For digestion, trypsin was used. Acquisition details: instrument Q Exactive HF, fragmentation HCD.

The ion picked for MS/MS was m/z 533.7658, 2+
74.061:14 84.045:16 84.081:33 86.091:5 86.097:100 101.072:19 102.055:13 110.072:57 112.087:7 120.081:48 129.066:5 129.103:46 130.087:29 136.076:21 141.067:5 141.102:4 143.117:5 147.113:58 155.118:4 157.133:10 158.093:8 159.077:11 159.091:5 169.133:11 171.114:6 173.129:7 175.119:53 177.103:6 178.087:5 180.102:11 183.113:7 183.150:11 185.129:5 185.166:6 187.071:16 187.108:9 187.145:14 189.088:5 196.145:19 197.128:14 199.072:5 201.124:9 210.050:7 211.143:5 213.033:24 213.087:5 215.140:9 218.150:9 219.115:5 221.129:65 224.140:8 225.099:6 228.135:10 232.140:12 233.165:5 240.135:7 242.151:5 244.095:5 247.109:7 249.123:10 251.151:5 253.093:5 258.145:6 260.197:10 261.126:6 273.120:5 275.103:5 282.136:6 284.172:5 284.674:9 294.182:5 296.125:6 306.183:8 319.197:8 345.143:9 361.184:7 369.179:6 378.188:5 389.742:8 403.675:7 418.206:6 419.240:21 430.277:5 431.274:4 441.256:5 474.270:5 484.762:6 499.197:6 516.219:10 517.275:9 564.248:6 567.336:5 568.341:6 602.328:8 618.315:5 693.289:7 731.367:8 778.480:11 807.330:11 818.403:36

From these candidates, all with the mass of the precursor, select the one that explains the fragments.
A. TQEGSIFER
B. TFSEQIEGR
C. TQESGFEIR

Answer: B
b and y ion matches: 1 for A, 8 for B and 1 for C.

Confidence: probable, 90%
Ion assignments: y1 = 175.119 | y2 = 232.140 | y3 = 361.184 | y4 = 474.270 | y5 = 602.328 | y6 = 731.367 | y7 = 818.403 | b2 = 249.123 | y1-NH3 = 158.093 | a1 = 74.061 | a2 = 221.129 | int(SEQ) = 345.143 | immonium E-H2O = 84.045 | immonium L/I = 86.097 | immonium Q = 101.072 | immonium E = 102.055 | immonium R-NH3 = 112.087 | immonium F = 120.081